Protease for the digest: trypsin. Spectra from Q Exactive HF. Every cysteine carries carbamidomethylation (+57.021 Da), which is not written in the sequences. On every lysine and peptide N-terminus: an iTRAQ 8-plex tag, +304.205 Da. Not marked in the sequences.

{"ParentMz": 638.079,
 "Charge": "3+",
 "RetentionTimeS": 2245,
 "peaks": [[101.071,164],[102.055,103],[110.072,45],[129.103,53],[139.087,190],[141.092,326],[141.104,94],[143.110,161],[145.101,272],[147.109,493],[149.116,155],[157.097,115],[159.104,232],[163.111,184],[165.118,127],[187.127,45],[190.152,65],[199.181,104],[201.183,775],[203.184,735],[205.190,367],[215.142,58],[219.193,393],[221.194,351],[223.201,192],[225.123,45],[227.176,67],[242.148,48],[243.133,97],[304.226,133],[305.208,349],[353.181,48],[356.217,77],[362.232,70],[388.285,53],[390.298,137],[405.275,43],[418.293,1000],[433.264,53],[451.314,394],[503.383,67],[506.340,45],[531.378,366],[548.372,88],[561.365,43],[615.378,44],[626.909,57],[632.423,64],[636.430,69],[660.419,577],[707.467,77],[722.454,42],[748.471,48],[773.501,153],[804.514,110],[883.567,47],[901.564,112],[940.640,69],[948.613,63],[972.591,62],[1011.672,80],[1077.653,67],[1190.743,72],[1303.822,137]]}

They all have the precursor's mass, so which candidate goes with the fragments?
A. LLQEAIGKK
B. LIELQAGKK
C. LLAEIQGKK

B

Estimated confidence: 99%
Ions assigned:
ion	m/z
y1	451.314
y3	940.640
y4	1011.672
y4++	506.340
y6++	626.909
b1	418.293
b2	531.378
b3	660.419
b4	773.501
b5	901.564
b6	972.591
b8-H2O++	722.454
a1	390.298
a2	503.383
a3	632.423
internal IEL	356.217
internal AGK	561.365
immonium Q	101.071
immonium E	102.055
cleaved tag	305.208